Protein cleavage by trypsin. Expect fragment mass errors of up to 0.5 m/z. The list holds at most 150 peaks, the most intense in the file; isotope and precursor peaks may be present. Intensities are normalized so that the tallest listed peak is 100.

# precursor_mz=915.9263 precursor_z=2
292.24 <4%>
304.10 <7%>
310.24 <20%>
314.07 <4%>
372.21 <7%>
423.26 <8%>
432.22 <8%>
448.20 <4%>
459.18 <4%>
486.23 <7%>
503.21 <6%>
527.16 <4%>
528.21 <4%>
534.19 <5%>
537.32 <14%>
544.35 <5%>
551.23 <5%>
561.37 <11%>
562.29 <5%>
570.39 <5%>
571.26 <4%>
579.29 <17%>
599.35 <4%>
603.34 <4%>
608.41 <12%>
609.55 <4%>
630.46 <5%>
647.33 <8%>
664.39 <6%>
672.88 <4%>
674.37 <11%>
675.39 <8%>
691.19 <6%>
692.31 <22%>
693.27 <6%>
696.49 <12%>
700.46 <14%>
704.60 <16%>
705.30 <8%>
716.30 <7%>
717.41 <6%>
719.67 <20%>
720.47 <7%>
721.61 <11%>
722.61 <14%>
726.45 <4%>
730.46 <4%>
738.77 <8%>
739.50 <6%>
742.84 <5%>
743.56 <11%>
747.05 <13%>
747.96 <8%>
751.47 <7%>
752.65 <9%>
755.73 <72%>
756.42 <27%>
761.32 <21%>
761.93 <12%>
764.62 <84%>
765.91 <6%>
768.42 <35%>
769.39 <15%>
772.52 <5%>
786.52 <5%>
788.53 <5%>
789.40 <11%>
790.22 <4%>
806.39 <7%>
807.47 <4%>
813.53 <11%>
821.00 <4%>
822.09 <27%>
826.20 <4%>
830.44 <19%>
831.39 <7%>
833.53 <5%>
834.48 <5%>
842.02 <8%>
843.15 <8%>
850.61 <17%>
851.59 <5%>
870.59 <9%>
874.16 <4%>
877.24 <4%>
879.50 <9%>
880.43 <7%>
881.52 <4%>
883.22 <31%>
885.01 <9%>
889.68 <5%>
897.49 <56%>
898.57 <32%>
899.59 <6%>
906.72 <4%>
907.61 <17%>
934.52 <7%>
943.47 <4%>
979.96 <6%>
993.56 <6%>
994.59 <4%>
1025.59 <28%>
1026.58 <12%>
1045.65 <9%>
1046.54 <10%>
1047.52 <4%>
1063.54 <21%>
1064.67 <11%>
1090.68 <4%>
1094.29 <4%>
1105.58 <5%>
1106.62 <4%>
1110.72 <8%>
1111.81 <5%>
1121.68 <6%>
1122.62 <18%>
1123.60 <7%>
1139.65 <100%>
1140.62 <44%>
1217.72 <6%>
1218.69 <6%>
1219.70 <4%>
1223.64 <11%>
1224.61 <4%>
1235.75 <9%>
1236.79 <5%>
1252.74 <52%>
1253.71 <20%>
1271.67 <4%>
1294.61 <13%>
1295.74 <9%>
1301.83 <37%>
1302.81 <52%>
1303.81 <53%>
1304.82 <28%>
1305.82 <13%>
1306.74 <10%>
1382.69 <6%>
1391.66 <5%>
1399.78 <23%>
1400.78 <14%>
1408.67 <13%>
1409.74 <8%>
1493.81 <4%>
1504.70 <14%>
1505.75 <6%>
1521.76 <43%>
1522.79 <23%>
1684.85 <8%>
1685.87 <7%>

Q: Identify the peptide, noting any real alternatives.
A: MGDQFINKEC(cam)ANIYK 99%

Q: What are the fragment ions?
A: 1139.65 y9, 764.62 y12^2+, 897.49 y7, 1252.74 y10, 1140.62 y9 isotope, 1521.76 b13, 768.42 y6, 898.57 y7 isotope, 1025.59 y8, 822.09 y13^2+, 1522.79 b13 isotope, 1399.78 y11, 692.31 b6, 1063.54 b9, 1253.71 y10 isotope, 310.24 y2, 1122.62 y9-NH3, 579.29 b5, 850.61 y14^2+, 769.39 y6 isotope, 700.46 y11^2+, 537.32 y4, 1400.78 y11 isotope, 1504.70 b13-NH3, 1408.67 b12, 1294.61 b11, 1026.58 y8 isotope, 608.41 y5, 1223.64 b10, 561.37 b5-H2O or y9-H2O^2+, 674.37 b6-H2O, 789.40 b7-NH3, 1064.67 b9 isotope, 1046.54 b9-NH3, 1295.74 b11 isotope, 879.50 y7-H2O, 1045.65 b9-H2O, 1684.85 b14, 1409.74 b12 isotope, 432.22 b4, 423.26 y3, 934.52 b8, 1685.87 b14 isotope, 1123.60 y9-NH3 isotope, 806.39 b7, 304.10 b3, 751.47 y6-NH3, 693.27 b6 isotope, 664.39 a6, 1505.75 b13-NH3 isotope, 1121.68 y9-H2O, 551.23 a5, 1391.66 b12-NH3, 570.39 y9^2+, 1224.61 b10 isotope, 1493.81 a13, 807.47 b7 isotope, 790.22 b7-NH3 isotope, 292.24 y2-H2O, 1047.52 b9-NH3 isotope, 609.55 y5 isotope

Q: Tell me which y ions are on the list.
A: y2, y3, y4, y5, y6, y7, y8, y9, y10, y11, y12, y13 and y14.

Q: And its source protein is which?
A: Peptidase M24 domain-containing protein (CHLRE_13g604650v5, A8JAW4), residues 53 to 67.

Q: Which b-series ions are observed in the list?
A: b3, b4, b5, b6, b7, b8, b9, b10, b11, b12, b13 and b14.

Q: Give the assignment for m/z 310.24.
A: m/z 310.24 is y2: the last 2 residues (YK), charge 1+.